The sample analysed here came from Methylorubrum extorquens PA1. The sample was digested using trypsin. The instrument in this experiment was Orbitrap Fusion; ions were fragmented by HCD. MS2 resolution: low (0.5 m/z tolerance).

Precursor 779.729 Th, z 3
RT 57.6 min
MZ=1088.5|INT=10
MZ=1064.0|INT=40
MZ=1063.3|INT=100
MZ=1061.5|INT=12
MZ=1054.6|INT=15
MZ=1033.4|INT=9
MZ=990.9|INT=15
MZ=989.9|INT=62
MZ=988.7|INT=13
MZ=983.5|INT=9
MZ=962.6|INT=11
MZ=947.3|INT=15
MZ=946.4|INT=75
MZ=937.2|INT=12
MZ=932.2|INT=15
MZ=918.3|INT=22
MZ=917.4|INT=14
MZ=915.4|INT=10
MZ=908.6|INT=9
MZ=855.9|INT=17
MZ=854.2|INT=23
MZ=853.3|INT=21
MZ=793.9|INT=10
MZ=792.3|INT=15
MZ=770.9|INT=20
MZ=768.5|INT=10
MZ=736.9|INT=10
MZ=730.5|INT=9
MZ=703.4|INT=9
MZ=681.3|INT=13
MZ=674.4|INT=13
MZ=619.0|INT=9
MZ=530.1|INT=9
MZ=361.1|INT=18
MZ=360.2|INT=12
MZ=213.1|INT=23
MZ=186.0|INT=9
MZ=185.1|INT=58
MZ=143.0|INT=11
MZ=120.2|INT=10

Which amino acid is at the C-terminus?
Residue: arginine (R).

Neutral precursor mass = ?
A neutral mass of 2336.165 Da follows from (m/z − 1.00728) × 3.

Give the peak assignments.
ion	m/z
y3 +VSR	361.1
y6 +AEI	674.4
y16++	853.3
y18++ +GA	917.4
y19++ +G	946.4
y20++ +S	989.9
y21++ +F	1063.3
b2 +LV	213.1
b3 +F	360.2
y18-H2O++	908.6
a2	185.1

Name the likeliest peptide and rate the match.
1. LVFSGGAGSTREDAVSEAEIVSR (99%)